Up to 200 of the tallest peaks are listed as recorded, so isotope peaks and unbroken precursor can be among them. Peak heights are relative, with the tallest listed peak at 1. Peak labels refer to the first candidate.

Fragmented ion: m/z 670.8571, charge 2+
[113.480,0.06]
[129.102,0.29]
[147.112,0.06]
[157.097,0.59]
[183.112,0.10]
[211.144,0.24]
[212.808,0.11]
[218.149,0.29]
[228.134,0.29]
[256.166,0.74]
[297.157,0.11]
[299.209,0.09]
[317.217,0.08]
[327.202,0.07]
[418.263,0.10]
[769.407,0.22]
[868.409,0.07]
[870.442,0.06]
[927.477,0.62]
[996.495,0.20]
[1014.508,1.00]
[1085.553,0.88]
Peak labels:
147.112	y1+ +K
218.149	y2+ +A
317.217	y3+ +V
418.263	y4+ +T
769.407	y7+ +TSY
927.477	y9+ +GT
1014.508	y10+ +S
1085.553	y11+ +A
157.097	b2+ +VG
256.166	b3+ +V
327.202	b4+ +A
299.209	y3-H2O+
996.495	y10-H2O+
129.102	a2+
228.134	internal-GVA
What it could be: {"VGVASGTTSYTVAK": 0.99}
Mods: none; Precursor error: +1.0 ppm; Explained intensity: 88%; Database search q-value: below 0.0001

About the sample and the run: Sample source (organism): Microbacterium sp. Conditions of this sample: strain: Viu2A. Enzyme: trypsin. For these measurements the instrument was Q Exactive HF.